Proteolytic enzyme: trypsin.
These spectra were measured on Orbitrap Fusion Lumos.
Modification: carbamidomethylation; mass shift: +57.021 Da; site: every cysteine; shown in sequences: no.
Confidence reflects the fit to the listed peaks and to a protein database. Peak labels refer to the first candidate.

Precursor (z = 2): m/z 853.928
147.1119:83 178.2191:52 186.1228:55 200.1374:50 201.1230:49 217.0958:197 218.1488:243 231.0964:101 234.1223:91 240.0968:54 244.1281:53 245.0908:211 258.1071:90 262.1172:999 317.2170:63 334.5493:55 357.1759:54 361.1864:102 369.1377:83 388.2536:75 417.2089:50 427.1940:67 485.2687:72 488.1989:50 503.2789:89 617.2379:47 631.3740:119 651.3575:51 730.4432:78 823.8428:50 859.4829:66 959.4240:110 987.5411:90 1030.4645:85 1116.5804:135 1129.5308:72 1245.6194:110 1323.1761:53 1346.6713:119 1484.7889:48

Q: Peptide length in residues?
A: Its length is 15 residues.

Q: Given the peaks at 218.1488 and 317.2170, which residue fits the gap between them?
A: With a residue mass of 99.0684, valine (V) matches the gap of 99.0682.

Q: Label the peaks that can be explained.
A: 147.1119 y1, 218.1488 y2, 317.2170 y3, 388.2536 y4, 503.2789 y5, 631.3740 y6, 730.4432 y7, 859.4829 y8, 987.5411 y9, 1116.5804 y10, 1245.6194 y11, 1346.6713 y12, 262.1172 b2, 361.1864 b3, 200.1374 y2-H2O, 201.1230 y2-NH3, 485.2687 y5-H2O, 245.0908 b2-NH3, 234.1223 a2, 231.0964 int(TE), 240.0968 int(EQ-H2O), 244.1281 int(KD), 258.1071 int(EQ), 357.1759 int(QEV), 488.1989 int(TEEQ)

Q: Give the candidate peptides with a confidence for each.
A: FNVTEEQEVKDAVAK (confident, 99%)

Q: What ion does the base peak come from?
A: mz=262.1172; ion=b2; description=the first 2 residues (FN), charge 1+